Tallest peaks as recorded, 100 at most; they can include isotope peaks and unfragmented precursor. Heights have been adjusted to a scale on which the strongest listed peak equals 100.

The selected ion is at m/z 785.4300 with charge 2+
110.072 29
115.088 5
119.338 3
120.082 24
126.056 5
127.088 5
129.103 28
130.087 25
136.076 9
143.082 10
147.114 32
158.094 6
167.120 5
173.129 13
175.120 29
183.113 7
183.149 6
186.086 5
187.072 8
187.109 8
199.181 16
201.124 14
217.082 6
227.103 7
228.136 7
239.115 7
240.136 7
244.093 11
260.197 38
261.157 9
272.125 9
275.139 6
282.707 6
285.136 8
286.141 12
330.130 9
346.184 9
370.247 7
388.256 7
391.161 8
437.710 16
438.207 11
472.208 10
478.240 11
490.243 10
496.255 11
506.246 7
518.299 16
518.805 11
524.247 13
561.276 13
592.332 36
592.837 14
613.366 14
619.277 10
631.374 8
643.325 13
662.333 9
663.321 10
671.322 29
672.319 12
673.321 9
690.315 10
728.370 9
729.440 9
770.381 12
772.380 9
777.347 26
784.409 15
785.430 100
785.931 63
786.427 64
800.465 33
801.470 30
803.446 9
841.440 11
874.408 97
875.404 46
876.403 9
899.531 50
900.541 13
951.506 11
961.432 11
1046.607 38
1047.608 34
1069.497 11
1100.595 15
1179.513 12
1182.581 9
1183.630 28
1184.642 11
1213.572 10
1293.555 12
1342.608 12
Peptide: GDLTHFVANNLQLK (prob. 99%)
Molecular formula: C70H112N20O21
Theoretical neutral mass: 1568.8311 Da
Intensity explained: 37%
From protein: BLOC-1-related complex subunit 6 (BORCS6, Q96GS4)
Residues: 211-224
Organism: Homo sapiens
Precursor neutral mass: 1568.845 Da
Residues the ladder does not order: G1-L3
Matched peaks: 110.07 [immonium H]; 120.08 [immonium F]; 129.10 [y1-H2O]; 130.09 [y1-NH3]; 147.11 [y1]; 260.20 [y2]; 286.14 [b3]; 370.25 [y3-H2O]; 388.26 [y3]; 478.24 [b9^2]; 496.26 [a5]; 506.25 [b5-H2O]; 524.25 [b5]; 592.33 [y10^2]; 592.84 [y10^2 isotope]; 643.33 [a6]; 671.32 [b6]; 672.32 [b6 isotope]; 673.32 [b6 2nd isotope]; 729.44 [y6]; 770.38 [b7]; 800.47 [y7]; 801.47 [y7 isotope]; 899.53 [y8]; 900.54 [y8 isotope]; 1046.61 [y9]; 1047.61 [y9 isotope]; 1069.50 [b10]; 1182.58 [b11]

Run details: The origin of the sample is Homo sapiens. These are HCD spectra.